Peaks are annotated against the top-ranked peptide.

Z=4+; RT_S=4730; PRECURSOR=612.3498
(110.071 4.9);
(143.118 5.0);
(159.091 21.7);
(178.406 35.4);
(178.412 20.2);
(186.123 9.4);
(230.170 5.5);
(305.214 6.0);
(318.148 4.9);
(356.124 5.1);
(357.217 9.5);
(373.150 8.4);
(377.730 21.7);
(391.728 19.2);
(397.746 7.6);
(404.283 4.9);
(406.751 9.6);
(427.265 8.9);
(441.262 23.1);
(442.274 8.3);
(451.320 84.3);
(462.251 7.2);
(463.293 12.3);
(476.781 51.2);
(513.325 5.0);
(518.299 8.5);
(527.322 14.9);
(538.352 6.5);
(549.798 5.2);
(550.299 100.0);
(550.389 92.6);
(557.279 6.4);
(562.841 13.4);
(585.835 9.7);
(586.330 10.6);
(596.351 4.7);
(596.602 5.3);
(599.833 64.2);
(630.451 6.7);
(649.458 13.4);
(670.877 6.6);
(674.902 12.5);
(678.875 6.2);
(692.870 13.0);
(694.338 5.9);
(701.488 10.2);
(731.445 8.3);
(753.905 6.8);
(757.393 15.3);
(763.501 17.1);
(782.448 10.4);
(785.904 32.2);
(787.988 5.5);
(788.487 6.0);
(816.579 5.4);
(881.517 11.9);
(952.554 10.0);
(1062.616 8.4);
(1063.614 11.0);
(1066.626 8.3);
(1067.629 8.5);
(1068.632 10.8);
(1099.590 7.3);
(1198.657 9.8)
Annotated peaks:
| m/z | ion |
|---|---|
| 110.071 | H immonium |
| 159.091 | W immonium |
| 305.214 | whole tag |
| 318.148 | internal-VAM[Oxidation] |
| 373.150 | internal-WEG |
| 391.728 | b5^2 |
| 441.262 | b6^2 |
| 442.274 | b1 |
| 451.320 | y1 |
| 476.781 | b7^2 |
| 550.299 | b8^2 |
| 550.389 | y2 |
| 586.330 | b3 |
| 596.351 | p-CH4SO^4 |
| 596.602 | p-CH4SO^4+i |
| 599.833 | b9^2 |
| 649.458 | y3 |
| 692.870 | b10^2 |
| 757.393 | b11^2 |
| 763.501 | y4 |
| 782.448 | b5 |
| 785.904 | b12^2 |
| 881.517 | b6 |
| 952.554 | b7 |
| 1099.590 | b8 |
| 1198.657 | b9 |
What it could be:
1. [TMTpro]-HSGPVVAM[Oxidation]VWEGLNVVK[TMTpro] [99%]
Formula: C99[13C]14H182N24[15N]4O29S
Calculated monoisotopic mass: 2445.3699 Da
Precursor error: +0.1 ppm
Matched intensity: 64%
Backbone bonds with an ion: 14 of 16
Cleavage: one end was not made by the enzyme
Residues whose order the peaks leave open: S2-G3, P4-V5

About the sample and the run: Sample from Homo sapiens. Recorded for this sample: strain: HCT116; material: cell lysate; extract: soluble fraction after 48-58 °C heat gradient; multiplexed treatments: water control, O-acetyl-ADP-ribose, ADP-ribose, nicotinamide, NAD, AMP (1 mM each). Proteins were proteolysed with trypsin. Note that the data were acquired on Orbitrap Fusion Lumos with HCD fragmentation.